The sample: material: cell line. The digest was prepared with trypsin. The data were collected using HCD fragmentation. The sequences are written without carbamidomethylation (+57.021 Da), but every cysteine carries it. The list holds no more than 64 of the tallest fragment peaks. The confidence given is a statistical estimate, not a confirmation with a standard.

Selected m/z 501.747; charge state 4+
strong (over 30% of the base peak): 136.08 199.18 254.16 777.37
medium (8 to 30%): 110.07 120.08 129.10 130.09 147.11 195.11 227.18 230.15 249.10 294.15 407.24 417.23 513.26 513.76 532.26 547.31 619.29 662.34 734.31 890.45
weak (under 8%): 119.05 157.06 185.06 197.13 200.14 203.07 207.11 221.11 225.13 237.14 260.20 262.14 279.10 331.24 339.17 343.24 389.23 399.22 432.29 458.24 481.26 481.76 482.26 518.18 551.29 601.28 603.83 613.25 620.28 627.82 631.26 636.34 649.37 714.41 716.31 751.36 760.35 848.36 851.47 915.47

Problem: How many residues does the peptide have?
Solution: Length: 16 residues.

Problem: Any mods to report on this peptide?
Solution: Yes, the peptide carries oxidation on M15.

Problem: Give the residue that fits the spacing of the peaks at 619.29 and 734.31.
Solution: With a residue mass of 115.03, aspartate (D) matches the gap of 115.02.

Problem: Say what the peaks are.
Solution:
y1 +K: 147.11
y2 +M[Oxidation]: 294.15
y3 +L: 407.24
y5 +EL: 649.37
y7 +HE: 915.47
y7^2: 458.24
b2 +RP: 254.16
b3 +Y: 417.23
b4 +D: 532.26
b5 +S: 619.29
b6 +D: 734.31
b7 +N: 848.36
y1-H2O: 129.10
y1-NH3: 130.09
y2-CH4SO: 230.15
y3-CH4SO: 343.24
y6-CH4SO: 714.41
y7-CH4SO: 851.47
y8-H2O^2: 513.26
y8-NH3^2: 513.76
b2-NH3: 237.14
b3-H2O: 399.22
b5-H2O: 601.28
b6-H2O: 716.31
a3: 389.23
immonium H: 110.07
immonium Y: 136.08

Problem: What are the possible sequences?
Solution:
1. RPYDSDNLQHEELLM[Oxidation]K - 99%

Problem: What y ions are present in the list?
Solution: y1, y2, y3, y5 and y7.

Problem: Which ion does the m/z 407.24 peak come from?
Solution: That peak, m/z 407.24, is y3: the last 3 residues (LMK), charge 1+.